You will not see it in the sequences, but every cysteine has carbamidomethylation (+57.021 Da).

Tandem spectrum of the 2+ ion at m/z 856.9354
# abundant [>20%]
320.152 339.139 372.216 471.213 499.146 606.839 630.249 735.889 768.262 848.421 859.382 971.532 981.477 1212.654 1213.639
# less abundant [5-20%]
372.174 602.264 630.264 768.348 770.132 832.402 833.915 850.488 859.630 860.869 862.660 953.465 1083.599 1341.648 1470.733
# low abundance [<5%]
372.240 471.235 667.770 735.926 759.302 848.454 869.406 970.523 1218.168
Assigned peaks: y_8 970.523 | y_9 1083.599 | y_10 1212.654 | y_10++ 606.839 | y_12 1470.733 | y_12++ 735.889 | b_3 372.174 | b_5 630.264 | b_11 1341.648 | b_8-NH3 953.465 | a_5 602.264 | precursor-NH3++ 848.421
Peptide matches:
#1 LEEEEINLNEKPQK, probability 0.90
Formula: C73H121N19O28; Theoretical neutral mass: 1711.8628 Da; Intensity explained: 44%; Bond coverage: 6 of 13; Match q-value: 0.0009; Organism: Mus musculus; Order not shown by the fragments: L1-E2, N7-K11, P12-K14

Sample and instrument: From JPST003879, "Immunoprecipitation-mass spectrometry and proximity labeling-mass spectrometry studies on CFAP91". Sample source (organism): Mus musculus. The study asks which proteins interact with or lie close to the radial spoke 3 protein CFAP91 in mouse testis and sperm. Testis lysates from wild-type mice and from Cfap91 knockout mice rescued with a CFAP91-BioID2-3xFLAG transgene were immunoprecipitated with anti-FLAG. Sperm from the same genotypes were biotin-labelled and streptavidin pull-downs were analysed by LC-MS/MS. The enzyme used for digestion was trypsin.